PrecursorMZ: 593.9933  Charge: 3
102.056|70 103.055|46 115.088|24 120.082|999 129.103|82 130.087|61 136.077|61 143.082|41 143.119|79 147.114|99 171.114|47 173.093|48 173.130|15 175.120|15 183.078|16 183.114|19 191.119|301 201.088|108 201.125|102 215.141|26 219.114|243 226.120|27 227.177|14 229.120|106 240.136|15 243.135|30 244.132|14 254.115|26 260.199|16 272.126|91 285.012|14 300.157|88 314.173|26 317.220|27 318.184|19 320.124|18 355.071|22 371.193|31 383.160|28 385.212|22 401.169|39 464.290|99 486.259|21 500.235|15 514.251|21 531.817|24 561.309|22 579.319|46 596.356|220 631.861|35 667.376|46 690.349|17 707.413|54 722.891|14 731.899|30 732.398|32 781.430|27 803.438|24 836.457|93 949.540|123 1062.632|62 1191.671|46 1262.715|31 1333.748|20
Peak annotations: y1 +K at 147.114; y2 +I at 260.199; y3 +G at 317.220; y4 +F at 464.290; y5 +D at 579.319; y6 +K at 707.413; y7 +E at 836.457; y8 +L at 949.540; y9 +I at 1062.632; y9^2+ at 531.817; y10 +E at 1191.671; y11 +A at 1262.715; y11^2+ at 631.861; y12 +A at 1333.748; y12^2+ at 667.376; y13^2+ +E at 731.899; y14^2+ +V at 781.430; b2 +FA at 219.114; b3 +V at 318.184; y1-H2O at 129.103; y1-NH3 at 130.087; y5-H2O at 561.309; y13-H2O^2+ at 722.891; a2 at 191.119; internal-AA-CO at 115.088; internal-AA at 143.082; internal-AV-CO at 143.119; internal-AV at 171.114; internal-EA-CO at 173.093; internal-EA-H2O at 183.078; internal-EA at 201.088; internal-VE-CO at 201.125; internal-EI-CO at 215.141; internal-IL at 227.177; internal-VE at 229.120; internal-EI at 243.135; internal-KD at 244.132; internal-EAA-H2O at 254.115; internal-EAA at 272.126; internal-AVE at 300.157; internal-AEI at 314.173; internal-DFG at 320.124; internal-AVEA at 371.193; internal-AAEI at 385.212; internal-EAAE at 401.169; internal-LEKD at 486.259; immonium E at 102.056; immonium F at 120.082; y13^2+ iso1 at 732.398
Rank 1: FAVEAAEILEKDFGIK 99%
Mods: none
Molecular formula: C83H130N18O25
Monoisotopic mass: 1778.9455 Da
Error: +7.1 ppm
Share of listed intensity explained: 87%
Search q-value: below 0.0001
Taxon: Candida albicans

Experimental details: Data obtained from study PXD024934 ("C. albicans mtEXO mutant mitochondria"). This sample is of Candida albicans origin. Recorded for this sample: material: isolated mitochondria; extract: FASP trypsin digest. The proteins underwent trypsin digestion. For these measurements the instrument was LTQ Orbitrap Elite and fragmentation was done by HCD.